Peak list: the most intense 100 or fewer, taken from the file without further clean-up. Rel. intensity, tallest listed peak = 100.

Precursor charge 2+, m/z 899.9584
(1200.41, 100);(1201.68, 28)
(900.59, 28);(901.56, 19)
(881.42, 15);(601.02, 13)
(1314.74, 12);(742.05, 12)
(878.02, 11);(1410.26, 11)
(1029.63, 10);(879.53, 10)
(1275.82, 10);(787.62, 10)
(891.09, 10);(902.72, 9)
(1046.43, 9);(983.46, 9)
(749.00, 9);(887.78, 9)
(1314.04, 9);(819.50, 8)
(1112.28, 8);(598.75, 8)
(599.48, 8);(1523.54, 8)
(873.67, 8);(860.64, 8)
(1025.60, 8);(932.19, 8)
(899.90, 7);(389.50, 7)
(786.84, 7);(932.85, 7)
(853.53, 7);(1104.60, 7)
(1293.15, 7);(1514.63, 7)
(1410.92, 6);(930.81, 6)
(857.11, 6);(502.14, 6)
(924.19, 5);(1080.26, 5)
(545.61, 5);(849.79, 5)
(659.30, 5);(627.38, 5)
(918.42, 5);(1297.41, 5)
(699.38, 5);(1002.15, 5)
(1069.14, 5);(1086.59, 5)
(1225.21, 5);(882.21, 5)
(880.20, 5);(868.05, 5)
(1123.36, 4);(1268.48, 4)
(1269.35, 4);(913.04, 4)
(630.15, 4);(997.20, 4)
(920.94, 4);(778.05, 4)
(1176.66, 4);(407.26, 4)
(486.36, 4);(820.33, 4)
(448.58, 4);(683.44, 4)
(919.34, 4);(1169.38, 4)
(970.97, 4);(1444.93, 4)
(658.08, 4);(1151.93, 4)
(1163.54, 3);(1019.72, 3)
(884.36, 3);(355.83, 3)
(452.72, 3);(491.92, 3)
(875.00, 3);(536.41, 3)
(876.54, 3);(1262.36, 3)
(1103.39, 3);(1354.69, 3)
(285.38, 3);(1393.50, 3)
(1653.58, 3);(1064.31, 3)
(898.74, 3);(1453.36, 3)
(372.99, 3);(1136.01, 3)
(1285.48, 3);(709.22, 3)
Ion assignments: 1046.43 -> y9, 1103.39 -> y10, 1200.41 -> y11, 601.02 -> y11^2, 1314.74 -> y12, 599.48 -> b5, 983.46 -> b9, 1169.38 -> b11, 1086.59 -> y10-NH3, 891.09 -> precursor-H2O^2
ID: LIEENPGDDSVQILEK (confident, 99%)
PTMs: none; Molecular formula: C77H127N19O30; Calculated mass: 1797.8996 Da; Mass error: +1.5 ppm; Bonds covered: 6 of 15

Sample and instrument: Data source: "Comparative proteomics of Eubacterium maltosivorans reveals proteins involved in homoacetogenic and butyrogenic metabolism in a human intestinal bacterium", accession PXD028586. Sampled organism(s): Eubacterium maltosivorans. Eubacterium maltosivorans, a human intestinal acetogen, was grown on lactate plus acetate, on H2/CO2, or on glucose to find proteins involved in lactate use and in the Wood-Ljungdahl pathway. Cell proteomes from each growth condition (three biological replicates each) were compared. Conditions of this sample: material: cells; time: late exponential phase. Digestion protease: trypsin. Precursors were fragmented using CID; instrument: LTQ Orbitrap. Fragment tolerance: 0.5 m/z.